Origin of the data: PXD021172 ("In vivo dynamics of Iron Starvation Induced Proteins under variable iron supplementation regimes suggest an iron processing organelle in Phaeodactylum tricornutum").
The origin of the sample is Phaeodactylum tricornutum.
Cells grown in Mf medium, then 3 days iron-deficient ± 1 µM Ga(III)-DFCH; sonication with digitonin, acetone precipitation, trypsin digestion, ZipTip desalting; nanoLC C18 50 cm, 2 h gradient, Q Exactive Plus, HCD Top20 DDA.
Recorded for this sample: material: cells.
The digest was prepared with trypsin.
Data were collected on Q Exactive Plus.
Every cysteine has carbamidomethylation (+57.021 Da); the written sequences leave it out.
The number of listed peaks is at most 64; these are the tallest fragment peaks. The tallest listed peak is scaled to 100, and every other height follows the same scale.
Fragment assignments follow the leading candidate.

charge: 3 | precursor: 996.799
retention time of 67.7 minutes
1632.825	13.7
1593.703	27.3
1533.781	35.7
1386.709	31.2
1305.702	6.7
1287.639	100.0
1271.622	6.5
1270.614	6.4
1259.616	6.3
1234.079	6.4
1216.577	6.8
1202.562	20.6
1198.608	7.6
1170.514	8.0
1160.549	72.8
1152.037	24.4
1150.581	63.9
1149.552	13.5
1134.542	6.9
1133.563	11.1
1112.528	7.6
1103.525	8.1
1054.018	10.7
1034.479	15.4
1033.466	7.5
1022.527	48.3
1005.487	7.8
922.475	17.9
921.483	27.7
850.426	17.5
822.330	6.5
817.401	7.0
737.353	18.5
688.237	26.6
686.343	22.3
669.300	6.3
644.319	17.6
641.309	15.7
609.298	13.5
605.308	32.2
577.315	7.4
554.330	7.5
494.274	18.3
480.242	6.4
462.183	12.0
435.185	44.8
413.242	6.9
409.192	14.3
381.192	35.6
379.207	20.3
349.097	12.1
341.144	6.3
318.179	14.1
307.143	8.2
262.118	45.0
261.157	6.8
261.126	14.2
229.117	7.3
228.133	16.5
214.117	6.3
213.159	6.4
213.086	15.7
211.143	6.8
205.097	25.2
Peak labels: 205.097 is b2 | 213.086 is internal PD | 261.126 is internal IM(ox) | 262.118 is b3 | 318.179 is internal GFI | 379.207 is y3 | 381.192 is a4 | 409.192 is b4 | 435.185 is internal TEGF | 605.308 is b6-CH4SO | 609.298 is y5 | 641.309 is a6 | 644.319 is y11 2+ | 669.300 is b6 | 737.353 is y6 | 850.426 is y7 | 921.483 is y8 | 1005.487 is y9-NH3 | 1022.527 is y9 | 1034.479 is b19 2+ | 1103.525 is y20-NH3 2+ | 1133.563 is y10-NH3 | 1150.581 is y10 | 1152.037 is y21-NH3 2+ | 1160.549 is y21 2+ | 1234.079 is y22 2+ | 1270.614 is y11-NH3 | 1271.622 is y11-NH3 iso1 | 1287.639 is y11 | 1386.709 is y12 | 1533.781 is y13 | 1632.825 is y14
Peptide candidates:
1) GFGFIM(ox)PDDGSTDVFVHQTAIQTEGFR (prob. 0.99)
Modified residues: oxidation on M6
Intensity explained: 71%
Backbone bonds with an ion: 16 of 26
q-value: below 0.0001
Protein: CSD domain-containing protein (PTTT1_LOCUS41970, A0A8J9X8C8)
Organism: Phaeodactylum tricornutum